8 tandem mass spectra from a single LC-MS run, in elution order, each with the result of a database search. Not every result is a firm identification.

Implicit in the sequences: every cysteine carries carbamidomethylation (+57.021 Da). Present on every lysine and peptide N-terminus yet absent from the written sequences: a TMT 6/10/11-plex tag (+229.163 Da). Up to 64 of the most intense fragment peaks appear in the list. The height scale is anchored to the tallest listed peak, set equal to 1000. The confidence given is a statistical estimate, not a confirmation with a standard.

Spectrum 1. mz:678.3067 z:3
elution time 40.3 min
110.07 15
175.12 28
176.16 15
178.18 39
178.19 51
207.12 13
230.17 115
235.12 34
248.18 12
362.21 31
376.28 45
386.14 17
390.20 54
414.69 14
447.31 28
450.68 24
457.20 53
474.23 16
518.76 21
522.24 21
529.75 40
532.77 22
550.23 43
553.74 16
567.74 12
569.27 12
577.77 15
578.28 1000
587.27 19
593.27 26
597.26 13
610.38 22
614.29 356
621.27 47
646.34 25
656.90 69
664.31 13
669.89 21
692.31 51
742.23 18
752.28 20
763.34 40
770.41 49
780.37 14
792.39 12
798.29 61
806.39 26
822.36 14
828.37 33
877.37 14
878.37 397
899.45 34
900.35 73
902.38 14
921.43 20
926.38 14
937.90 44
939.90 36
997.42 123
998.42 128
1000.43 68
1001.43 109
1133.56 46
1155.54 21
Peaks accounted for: y1 +K at 376.28, y2 +A at 447.31, y3 +Y at 610.38, y4 +C at 770.41, y5 +E at 899.45, y6++ +H at 518.76, y7 +P at 1133.56, y12++ at 822.36, b1 +C at 390.20, b2 +C at 550.23, b3 +A at 621.27, b4 +A at 692.31, b5 +A at 763.34, b6 +D(na) at 900.35, b8++ +PH at 567.74, a1 at 362.21, a2 at 522.24, a3 at 593.27, a4 at 664.31, imm(H) at 110.07, tag ion at 230.17
Peptide: CCAAADPHECYAK with a sodium ion in place of a proton (+21.982 Da) (unlocalised) - good

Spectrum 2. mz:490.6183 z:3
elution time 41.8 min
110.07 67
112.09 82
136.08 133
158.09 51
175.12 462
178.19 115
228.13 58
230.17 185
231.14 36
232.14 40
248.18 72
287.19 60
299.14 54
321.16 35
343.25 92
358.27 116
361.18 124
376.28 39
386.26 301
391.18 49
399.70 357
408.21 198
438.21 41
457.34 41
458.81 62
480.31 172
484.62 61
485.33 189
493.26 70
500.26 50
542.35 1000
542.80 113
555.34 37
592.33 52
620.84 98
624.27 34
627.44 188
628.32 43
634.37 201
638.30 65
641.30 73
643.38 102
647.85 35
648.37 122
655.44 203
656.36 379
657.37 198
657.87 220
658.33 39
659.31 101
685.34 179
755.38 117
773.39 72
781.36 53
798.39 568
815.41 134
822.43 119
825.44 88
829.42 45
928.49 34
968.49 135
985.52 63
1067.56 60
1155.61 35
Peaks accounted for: y1 +R at 175.12, y3 +GE at 361.18, y7 at 815.41, y7++ at 408.21, y8 +L at 928.49, y9 +G at 985.52, y9++ at 493.26, y10++ +V at 542.80, y11++ +V at 592.33, b1 +G at 287.19, b2 +V at 386.26, b3 +V at 485.33, b4 +G at 542.35, b5 +L at 655.44, b9++ at 555.34, b11++ +GE at 648.37, y1-NH3 at 158.09, y4-NH3 at 500.26, y5-NH3 at 628.32, y6-NH3 at 685.34, y7-NH3 at 798.39, y7-NH3++ at 399.70, y9-NH3 at 968.49, y10-NH3 at 1067.56, a2 at 358.27, a3 at 457.34, a5 at 627.44, precursor-H2O+++ at 484.62, P(ox)GQ internal at 299.14, P(ox)GQRGE internal at 641.30, imm(R-NH3) at 112.09, tag ion at 230.17
Peptide: GVVGLP(ox)GQRGER - fair

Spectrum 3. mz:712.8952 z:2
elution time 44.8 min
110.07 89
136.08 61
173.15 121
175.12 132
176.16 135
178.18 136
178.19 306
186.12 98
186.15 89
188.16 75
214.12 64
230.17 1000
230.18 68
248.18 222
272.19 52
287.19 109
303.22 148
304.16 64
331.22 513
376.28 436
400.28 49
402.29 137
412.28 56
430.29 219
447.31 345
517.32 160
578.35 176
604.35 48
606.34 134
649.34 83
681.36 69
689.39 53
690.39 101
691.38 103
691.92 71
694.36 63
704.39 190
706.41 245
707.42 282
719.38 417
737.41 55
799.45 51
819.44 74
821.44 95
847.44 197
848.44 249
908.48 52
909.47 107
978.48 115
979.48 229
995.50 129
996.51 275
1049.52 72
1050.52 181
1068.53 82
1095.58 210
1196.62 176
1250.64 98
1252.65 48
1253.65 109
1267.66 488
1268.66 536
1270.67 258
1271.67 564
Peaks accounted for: y1 +K at 376.28, y2 +A at 447.31, y3 +M at 578.35, y4 +Q at 706.41, y5 +D at 821.44, y6 +S at 908.48, y7 +S at 995.50, b1 +T at 331.22, b2 +V at 430.29, b3 +S at 517.32, b4 +S at 604.35, b5 +D at 719.38, b6 +Q at 847.44, b7 +M at 978.48, b8 +A at 1049.52, y4-NH3 at 689.39, b2-H2O at 412.28, a1 at 303.22, a2 at 402.29, a5 at 691.38, a6 at 819.44, tag ion at 230.17
Peptide: TVSSDQMAK - firm

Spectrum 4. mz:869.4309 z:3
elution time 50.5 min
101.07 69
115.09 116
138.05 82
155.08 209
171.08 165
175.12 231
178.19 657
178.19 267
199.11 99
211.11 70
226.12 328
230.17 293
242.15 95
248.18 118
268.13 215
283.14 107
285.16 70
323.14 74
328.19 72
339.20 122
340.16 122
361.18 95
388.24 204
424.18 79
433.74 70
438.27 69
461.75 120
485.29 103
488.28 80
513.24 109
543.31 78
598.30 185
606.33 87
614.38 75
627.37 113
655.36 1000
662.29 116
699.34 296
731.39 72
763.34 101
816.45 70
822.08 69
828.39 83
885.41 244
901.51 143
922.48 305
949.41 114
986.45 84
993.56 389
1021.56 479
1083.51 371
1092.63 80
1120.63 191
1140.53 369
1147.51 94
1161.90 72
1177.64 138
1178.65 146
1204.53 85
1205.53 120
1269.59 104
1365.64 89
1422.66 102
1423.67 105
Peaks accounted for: y1 +R at 175.12, y3 +GE at 361.18, y6 +GPM(ox) at 662.29, y7 +T at 763.34, y9 +GE at 949.41, y11 +PT at 1147.51, y12 +G at 1204.53, b2 +TG at 388.24, b3 +P at 485.29, b5 +P(ox)G at 655.36, b8 +PP(ox)G at 922.48, b9 +V at 1021.56, b10 +V at 1120.63, b11 +G at 1177.64, y6-CH4SO at 598.30, y6-NH3++ at 323.14, y7-CH4SO at 699.34, y8-CH4SO at 828.39, y9-CH4SO at 885.41, y10-CH4SO at 986.45, y11-CH4SO at 1083.51, y12-CH4SO at 1140.53, y14-CH4SO at 1365.64, y15-CH4SO at 1422.66, a5 at 627.37, a9 at 993.56, a10 at 1092.63, GPP(ox) internal at 268.13, GPQ internal at 283.14, GPQG internal at 340.16, imm(Q) at 101.07, tag ion at 230.17, b11 M+1 at 1178.65, y12 M+1 at 1205.53, y15-CH4SO M+1 at 1423.67
Peptide: TGPP(ox)GPP(ox)GVVGPQGPTGETGPM(ox)GER - tentative; TGPP(ox)GPP(ox)GVVGPQGPTGETGP(ox)MGER - speculative
Too few site-determining ions to place the modification firmly.

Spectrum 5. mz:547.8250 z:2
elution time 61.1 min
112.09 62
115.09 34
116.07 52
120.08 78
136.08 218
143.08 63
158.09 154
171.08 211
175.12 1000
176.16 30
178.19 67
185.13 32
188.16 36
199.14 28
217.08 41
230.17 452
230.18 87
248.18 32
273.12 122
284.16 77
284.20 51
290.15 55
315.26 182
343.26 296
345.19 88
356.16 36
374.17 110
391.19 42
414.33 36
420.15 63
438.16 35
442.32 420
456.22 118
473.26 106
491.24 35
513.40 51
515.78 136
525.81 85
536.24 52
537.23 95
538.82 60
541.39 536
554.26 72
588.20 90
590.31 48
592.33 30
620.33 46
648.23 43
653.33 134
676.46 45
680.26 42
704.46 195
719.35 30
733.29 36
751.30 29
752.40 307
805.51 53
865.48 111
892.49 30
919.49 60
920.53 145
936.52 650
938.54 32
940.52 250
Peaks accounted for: y1 +R at 175.12, y2 +D at 290.15, y3 +T at 391.19, y4 +Y at 554.26, y5 +V at 653.33, y6 +V at 752.40, b1 +I at 343.26, b2 +V at 442.32, b3 +V at 541.39, b4 +Y at 704.46, b5 +T at 805.51, b6 +D at 920.53, y1-NH3 at 158.09, y2-NH3 at 273.12, y3-NH3 at 374.17, y4-H2O at 536.24, y4-NH3 at 537.23, a1 at 315.26, a2 at 414.33, a3 at 513.40, a4 at 676.46, precursor-H2O++ at 538.82, VV internal at 199.14, TD internal at 217.08, imm(R-NH3) at 112.09, imm(Y) at 136.08, tag ion at 230.17
Peptide: IVVYTDR - firm

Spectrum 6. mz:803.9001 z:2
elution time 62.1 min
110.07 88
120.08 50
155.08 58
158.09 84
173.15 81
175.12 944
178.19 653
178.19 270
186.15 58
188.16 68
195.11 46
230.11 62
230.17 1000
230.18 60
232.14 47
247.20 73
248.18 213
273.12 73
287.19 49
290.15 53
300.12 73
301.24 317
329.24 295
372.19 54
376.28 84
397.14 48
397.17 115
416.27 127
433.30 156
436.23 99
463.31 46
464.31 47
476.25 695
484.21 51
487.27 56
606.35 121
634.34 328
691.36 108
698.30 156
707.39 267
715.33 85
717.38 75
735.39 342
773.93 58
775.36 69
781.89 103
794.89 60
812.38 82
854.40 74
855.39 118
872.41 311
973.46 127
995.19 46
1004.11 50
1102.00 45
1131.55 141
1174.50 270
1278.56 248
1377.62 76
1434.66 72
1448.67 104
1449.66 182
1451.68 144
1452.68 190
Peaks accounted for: y1 +R at 175.12, y2 +D at 290.15, y4 +SV at 476.25, y7 +PSD at 775.36, y8 +P at 872.41, y9 +T at 973.46, y11 +SW(diox) at 1278.56, b1 +V at 329.24, b2 +S at 416.27, b3 +W(diox) at 634.34, b4 +T at 735.39, b8 at 1131.55, y1-NH3 at 158.09, y2-NH3 at 273.12, y3-NH3 at 372.19, y8-H2O at 854.40, y8-NH3 at 855.39, y10-NH3 at 1174.50, b4-H2O at 717.38, a1 at 301.24, a3 at 606.35, a4 at 707.39, precursor-H2O++ at 794.89, PP internal at 195.11, PSD internal at 300.12, PPSD internal at 397.17, PPSDS internal at 484.21, tag ion at 230.17
Peptide: VSW(diox)TPPSDSVDR - good

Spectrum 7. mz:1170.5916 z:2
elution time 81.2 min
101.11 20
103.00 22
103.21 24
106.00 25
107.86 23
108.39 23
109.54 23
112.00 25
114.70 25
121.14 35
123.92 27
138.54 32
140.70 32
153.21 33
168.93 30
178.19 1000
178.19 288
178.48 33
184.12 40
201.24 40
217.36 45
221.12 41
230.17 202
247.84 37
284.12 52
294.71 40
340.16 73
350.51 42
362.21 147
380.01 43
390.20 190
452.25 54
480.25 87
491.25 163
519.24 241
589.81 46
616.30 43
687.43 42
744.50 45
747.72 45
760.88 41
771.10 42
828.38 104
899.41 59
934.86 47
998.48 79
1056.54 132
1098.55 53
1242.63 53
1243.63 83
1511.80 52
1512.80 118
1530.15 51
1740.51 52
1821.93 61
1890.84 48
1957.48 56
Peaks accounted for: y9 at 1056.54, y10 +W at 1242.63, y13 +AVV at 1511.80, b1 +C at 390.20, b2 +E at 519.24, b3 +P at 616.30, b5 +PD at 828.38, b6 +A at 899.41, b7 +V at 998.48, a1 at 362.21, a2 at 491.25, PDA internal at 284.12, PQN internal at 340.16, PPDAV internal at 480.25, tag ion at 230.17, y10 M+1 at 1243.63, y13 M+1 at 1512.80
Peptide: CEPPDAVVWPQNVEQVSR picked at isotope +1 - good

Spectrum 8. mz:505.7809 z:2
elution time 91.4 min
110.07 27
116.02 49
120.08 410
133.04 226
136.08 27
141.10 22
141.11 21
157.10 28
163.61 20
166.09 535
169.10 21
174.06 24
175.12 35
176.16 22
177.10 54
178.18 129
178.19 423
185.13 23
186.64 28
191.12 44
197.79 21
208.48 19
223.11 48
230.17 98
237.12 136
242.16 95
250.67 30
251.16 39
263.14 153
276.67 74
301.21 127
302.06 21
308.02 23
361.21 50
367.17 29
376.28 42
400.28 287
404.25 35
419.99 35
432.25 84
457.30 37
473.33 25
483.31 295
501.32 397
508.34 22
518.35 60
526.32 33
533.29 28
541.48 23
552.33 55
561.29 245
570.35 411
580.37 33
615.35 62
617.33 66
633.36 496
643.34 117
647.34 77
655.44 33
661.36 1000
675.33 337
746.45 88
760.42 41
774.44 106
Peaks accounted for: y1 +F at 166.09, y2 +A at 237.12, b1 +A at 301.21, b2 +V at 400.28, b3 +T at 501.32, b4 +C at 661.36, b5 +I at 774.44, b3-H2O at 483.31, b4-H2O at 643.34, a3 at 473.33, a4 at 633.36, a5 at 746.45, IA internal at 185.13, imm(F) at 120.08, imm(C(cam)) at 133.04, tag ion at 230.17
Peptide: AVTCIAF - firm

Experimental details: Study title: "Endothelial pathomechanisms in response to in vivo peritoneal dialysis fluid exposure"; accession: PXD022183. The sample material stems from Homo sapiens. Proteins were proteolysed with trypsin. Run on Q Exactive, fragmented with HCD.